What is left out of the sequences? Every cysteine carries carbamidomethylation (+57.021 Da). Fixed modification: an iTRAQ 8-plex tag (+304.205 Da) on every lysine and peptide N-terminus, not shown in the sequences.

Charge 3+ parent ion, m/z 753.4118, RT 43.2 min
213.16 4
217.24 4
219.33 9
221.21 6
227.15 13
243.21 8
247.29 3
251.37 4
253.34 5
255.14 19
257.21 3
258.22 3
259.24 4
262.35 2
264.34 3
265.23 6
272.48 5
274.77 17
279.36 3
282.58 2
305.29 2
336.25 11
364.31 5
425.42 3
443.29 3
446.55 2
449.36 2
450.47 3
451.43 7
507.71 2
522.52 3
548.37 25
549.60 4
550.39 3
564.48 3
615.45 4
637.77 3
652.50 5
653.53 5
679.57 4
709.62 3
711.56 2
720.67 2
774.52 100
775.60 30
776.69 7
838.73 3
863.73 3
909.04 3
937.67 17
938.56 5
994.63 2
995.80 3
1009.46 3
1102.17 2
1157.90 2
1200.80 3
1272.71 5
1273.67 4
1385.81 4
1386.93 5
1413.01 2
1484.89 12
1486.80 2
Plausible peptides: {"GM(+15.99)DTLVGYDLVPEPK": 0.99}
Modifications: oxidation on M2; Calculated mass: 2257.2125 Da; Precursor mass error: +0.5 ppm; Intensity explained: 56%; Backbone bonds with an ion: 8 of 14; Protein: Cytochrome c oxidase subunit 5A, mitochondrial (LOC100361008, A0A8I6A0L0); Stretches of unproven order: G1-M2, D3-V6, Y8-D9, P12-E13
Interpreted peaks: b2(2+) = 255.14; y2(2+) = 274.77; y1 = 451.43; y2 = 548.37; y9-H2O(2+) = 652.50; y4 = 774.52; y4 M+1 = 775.60; b6 = 937.67; b6 M+1 = 938.56; b7 = 994.63; b9 = 1272.71; b9 M+1 = 1273.67; b10 = 1385.81; b11 = 1484.89

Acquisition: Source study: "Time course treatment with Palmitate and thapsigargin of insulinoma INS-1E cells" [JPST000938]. Organism: Rattus rattus. Sample conditions: material: INS-1E insulinoma cells; strain: INS-1E. Proteolytic enzyme: trypsin. The spectra come from LTQ Orbitrap Velos, and fragmentation was by CID. The fragment scans are low resolution (about ±0.5 m/z).